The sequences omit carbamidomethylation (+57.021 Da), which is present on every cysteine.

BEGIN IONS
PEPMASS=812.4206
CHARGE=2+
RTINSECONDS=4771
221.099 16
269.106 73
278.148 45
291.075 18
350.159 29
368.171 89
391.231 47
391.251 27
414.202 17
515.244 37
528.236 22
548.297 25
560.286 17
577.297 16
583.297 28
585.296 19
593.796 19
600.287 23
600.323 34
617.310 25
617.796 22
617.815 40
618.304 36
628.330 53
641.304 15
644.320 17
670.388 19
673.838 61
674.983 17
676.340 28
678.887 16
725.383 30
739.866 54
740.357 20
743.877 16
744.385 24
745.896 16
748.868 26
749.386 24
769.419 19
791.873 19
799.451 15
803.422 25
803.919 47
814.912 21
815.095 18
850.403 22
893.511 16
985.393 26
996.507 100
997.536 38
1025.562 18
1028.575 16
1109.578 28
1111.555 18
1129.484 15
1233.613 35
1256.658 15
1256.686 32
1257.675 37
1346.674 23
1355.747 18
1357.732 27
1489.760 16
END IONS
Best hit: HMVFLGGAVLADIMK with a sodium ion in place of a proton (+21.982 Da) (unlocalised) - 0.90
Species: Homo sapiens; Measured neutral mass: 1622.827 Da
Explained peaks:
ion	m/z
y10	996.51
b3	368.17
b2	269.11
b13^2	673.84
b5	628.33
prec-NH3^2	803.92
y3	391.23
y2	278.15
b4	515.24
b12	1233.61
b3-H2O	350.16
y11	1109.58
prec-H2O^2	803.42
b12^2	617.31
y14^2 M+1	744.39
b13	1346.67
y4	528.24
b10	1025.56
y13	1355.75
y14^2	743.88
y12	1256.66

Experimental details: Sample origin: Homo sapiens. Digested with trypsin. The instrument used was autoflex.